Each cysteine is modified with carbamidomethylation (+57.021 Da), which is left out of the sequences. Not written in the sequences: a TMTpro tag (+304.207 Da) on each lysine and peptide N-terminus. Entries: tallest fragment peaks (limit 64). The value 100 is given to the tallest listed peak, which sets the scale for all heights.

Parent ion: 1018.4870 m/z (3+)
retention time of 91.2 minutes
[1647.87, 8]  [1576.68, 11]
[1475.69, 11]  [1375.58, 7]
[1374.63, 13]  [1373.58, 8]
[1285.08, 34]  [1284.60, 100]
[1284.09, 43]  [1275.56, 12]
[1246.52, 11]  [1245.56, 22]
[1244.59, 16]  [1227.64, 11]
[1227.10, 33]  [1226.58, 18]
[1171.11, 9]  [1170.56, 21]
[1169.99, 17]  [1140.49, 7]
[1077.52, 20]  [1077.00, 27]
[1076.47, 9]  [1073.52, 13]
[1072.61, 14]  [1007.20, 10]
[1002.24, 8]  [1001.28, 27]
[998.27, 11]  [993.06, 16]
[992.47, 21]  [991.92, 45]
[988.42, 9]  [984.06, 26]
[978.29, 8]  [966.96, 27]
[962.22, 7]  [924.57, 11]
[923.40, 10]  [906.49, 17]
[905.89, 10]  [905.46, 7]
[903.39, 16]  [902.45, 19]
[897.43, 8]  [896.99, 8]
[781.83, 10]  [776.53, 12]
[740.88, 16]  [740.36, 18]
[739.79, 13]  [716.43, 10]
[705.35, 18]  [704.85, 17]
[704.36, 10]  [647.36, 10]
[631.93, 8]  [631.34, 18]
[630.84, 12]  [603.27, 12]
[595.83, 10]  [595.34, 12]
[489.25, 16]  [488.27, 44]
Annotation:
991.92	b15²⁺
488.27	y4
1284.09	b20²⁺
1077.00	b17²⁺
1170.56	y10-NH3
902.45	y7
1226.58	y11-H2O or b19²⁺
906.49	b5-NH3
1169.99	b18²⁺
489.25	y4 isotope
1244.59	y11
1072.61	y9
739.79	b10²⁺
630.84	b8²⁺
595.34	b7²⁺
603.27	y5
776.53	b4
716.43	y6
647.36	b3
923.40	b5
704.36	b9²⁺
905.89	b13²⁺
897.43	y16²⁺
1373.58	y12
ID: NLDEFHEAFATTEGDGLWLDPSER - 99%
Calculated monoisotopic mass: 3052.4375 Da; Precursor error: +0.5 ppm; Bonds covered: 14 of 23; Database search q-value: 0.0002; From protein: Peptidase, M13 family (PepO) (KY5_7856, A0A291QN07); Taxon: Streptomyces formicae; Observed mass: 3052.439 Da

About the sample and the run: The sample material stems from Streptomyces formicae. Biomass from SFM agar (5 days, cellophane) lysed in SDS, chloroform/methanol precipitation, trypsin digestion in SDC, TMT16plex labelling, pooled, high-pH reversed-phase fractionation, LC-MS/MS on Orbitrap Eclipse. The sample: material: whole-cell biomass; medium: SFM agar; time: 5 days growth. Proteolysis: trypsin. Tandem mass spectra were obtained on Orbitrap Eclipse by means of CID fragmentation. Fragment masses are of low resolution, good to about 0.5 m/z.